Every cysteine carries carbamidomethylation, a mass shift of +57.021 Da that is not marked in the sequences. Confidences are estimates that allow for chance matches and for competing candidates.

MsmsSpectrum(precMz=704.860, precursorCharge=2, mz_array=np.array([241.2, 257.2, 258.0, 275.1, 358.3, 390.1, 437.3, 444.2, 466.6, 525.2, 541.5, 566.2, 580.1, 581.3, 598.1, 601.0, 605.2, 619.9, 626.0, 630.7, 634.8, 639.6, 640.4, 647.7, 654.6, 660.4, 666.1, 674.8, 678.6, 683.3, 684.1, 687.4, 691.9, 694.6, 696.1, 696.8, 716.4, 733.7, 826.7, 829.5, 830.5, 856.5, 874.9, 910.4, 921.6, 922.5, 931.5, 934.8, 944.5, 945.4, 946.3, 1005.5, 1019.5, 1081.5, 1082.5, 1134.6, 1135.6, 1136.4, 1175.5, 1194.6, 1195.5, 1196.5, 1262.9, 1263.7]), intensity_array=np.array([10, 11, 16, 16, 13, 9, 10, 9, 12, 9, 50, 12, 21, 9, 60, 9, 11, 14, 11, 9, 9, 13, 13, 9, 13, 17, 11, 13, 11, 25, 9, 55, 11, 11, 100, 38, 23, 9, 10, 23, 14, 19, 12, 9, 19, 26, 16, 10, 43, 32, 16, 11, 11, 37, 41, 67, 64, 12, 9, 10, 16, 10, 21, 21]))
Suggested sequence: TLLHDLYYDQK
Certainty: 99%
Alternative assignments: none
PTMs: none
Calculated monoisotopic mass: 1407.7034 Da
Explained intensity: 45%
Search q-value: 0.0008
Protein: Transaldolase (KP509_30G056600, A0A8T2R3M2)
Position in protein: 106-116
Organism: Ceratopteris richardii
Precursor neutral mass: 1407.705 Da
Peak labels:
mz,ion
257.2,y_2-H2O
275.1,y_2
390.1,y_3
437.3,a_4
541.5,y_8++
598.1,y_9++
654.6,y_10++
696.1,prec-H2O++
696.8,prec-NH3++
716.4,y_5
829.5,y_6
830.5,y_6 M+1
856.5,b_7
944.5,y_7
945.4,y_7 M+1
1019.5,b_8
1081.5,y_8
1134.6,b_9
1194.6,y_9

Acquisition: Organism of origin: Ceratopteris richardii. Sample details: run type: fraction series; material: frond extract; extract: native extract, size exclusion chromatography. Proteins were cut into peptides with trypsin. Instrument used: Orbitrap Fusion. MS2 resolution: low (0.5 m/z tolerance).